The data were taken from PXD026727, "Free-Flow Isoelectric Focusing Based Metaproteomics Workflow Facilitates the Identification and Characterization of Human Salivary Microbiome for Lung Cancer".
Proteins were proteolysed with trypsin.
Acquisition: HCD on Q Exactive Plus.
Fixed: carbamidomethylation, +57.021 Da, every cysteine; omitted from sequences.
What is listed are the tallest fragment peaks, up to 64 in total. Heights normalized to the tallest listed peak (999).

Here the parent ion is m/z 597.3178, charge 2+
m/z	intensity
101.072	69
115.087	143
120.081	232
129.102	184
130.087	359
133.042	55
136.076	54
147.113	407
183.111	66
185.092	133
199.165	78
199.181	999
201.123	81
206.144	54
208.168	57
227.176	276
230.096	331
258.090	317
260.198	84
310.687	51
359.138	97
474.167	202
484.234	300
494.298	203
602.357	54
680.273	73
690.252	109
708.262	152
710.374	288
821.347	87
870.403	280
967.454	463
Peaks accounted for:
y1 147.11
y2 260.20
y4 494.30
y6 710.37
y7 870.40
y8 967.45
y8++ 484.23
b2 227.18
y1-H2O 129.10
y1-NH3 130.09
a2 199.18
internal PC-CO 230.10
internal PC 258.09
internal PCT 359.14
internal PCTD 474.17
internal PCTDSF 708.26
F immonium 120.08
C(cam) immonium 133.04
Candidate peptides: {"ILPCTDSFIK": 0.99}
Mods: only the fixed ones
Formula: C54H88N12O16S
Calculated monoisotopic mass: 1192.6162 Da
Mass error: +4.1 ppm
Cleavages seen: 6 of 9
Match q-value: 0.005
Measured neutral mass: 1192.621 Da
Residues whose order the peaks leave open: T5-D6, S7-F8